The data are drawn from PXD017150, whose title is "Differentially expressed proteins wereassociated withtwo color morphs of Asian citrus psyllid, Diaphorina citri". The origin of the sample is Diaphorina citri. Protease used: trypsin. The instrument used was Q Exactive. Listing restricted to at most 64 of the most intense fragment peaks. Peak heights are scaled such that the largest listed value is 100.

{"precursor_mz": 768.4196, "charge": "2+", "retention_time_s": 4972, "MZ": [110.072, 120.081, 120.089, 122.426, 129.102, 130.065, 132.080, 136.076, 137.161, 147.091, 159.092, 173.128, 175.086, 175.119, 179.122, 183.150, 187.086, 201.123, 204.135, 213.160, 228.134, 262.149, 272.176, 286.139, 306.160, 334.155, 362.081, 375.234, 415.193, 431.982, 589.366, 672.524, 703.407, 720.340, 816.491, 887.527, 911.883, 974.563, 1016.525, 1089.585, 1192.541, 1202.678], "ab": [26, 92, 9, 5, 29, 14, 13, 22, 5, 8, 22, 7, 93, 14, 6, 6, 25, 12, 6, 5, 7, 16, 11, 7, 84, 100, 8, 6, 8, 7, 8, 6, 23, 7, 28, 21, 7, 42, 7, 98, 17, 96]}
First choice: FWIDSAINTLISR, probability 0.90
Modified residues: none | Monoisotopic mass: 1534.8144 Da | Precursor mass error: +6.7 ppm | Bonds covered: 10 of 12 | Protein: alkaline phosphatase (LOC103516265, A0A1S3DEL2) | Species: Diaphorina citri | Neutral mass: 1534.825 Da
Fragment assignments:
120.08,F immonium
159.09,W immonium
173.13,internal-IS-CO
175.12,y1
201.12,internal-IS
228.13,internal-IN
262.15,y2
306.16,a2
334.16,b2
375.23,y3
589.37,y5
703.41,y6
720.34,b6
816.49,y7
887.53,y8
974.56,y9
1089.59,y10
1202.68,y11